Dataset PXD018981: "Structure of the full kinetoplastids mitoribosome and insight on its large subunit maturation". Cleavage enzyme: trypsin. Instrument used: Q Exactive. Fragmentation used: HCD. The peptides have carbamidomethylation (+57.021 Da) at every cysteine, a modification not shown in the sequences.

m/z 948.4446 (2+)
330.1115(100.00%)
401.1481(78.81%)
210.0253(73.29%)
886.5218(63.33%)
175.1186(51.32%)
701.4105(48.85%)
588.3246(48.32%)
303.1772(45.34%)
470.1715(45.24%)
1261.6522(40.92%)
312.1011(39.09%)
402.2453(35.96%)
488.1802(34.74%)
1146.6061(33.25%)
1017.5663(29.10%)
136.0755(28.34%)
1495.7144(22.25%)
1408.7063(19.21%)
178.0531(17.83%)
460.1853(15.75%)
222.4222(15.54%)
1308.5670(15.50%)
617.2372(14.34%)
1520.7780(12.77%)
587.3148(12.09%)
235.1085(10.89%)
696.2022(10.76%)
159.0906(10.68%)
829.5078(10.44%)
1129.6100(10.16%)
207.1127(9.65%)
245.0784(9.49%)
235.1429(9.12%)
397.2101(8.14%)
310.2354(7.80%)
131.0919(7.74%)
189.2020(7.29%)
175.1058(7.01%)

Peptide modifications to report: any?
Yes. Present: cyclisation to pyroglutamate on the N-terminus.

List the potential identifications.
(-17.03)-QSMASFDEMGKLWVQR (almost certain)

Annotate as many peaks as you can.
immonium W (159.09), y1 (175.12), internal SF-CO (207.11), internal SF (235.11), internal DE (245.08), y2 (303.18), b3-H2O (312.10), b3 (330.11), b4 (401.15), y3 (402.25), a5 (460.19), b5-H2O (470.17), b5 (488.18), y4 (588.32), b6-H2O (617.24), y5 (701.41), y6 (829.51), y7 (886.52), y8 (1017.57), y9 (1146.61), b12 (1308.57), y11 (1408.71)

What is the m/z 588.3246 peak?
The peak at m/z 588.3246 comes from y4, that is, the last 4 residues (WVQR), charge 1+.

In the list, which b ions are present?
b3, b4, b5 and b12.

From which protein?
Uncharacterized protein (LtaPh_2822600, A0A640KM97, Leishmania tarentolae), residues 306 to 321.

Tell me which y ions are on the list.
y1, y2, y3, y4, y5, y6, y7, y8, y9 and y11.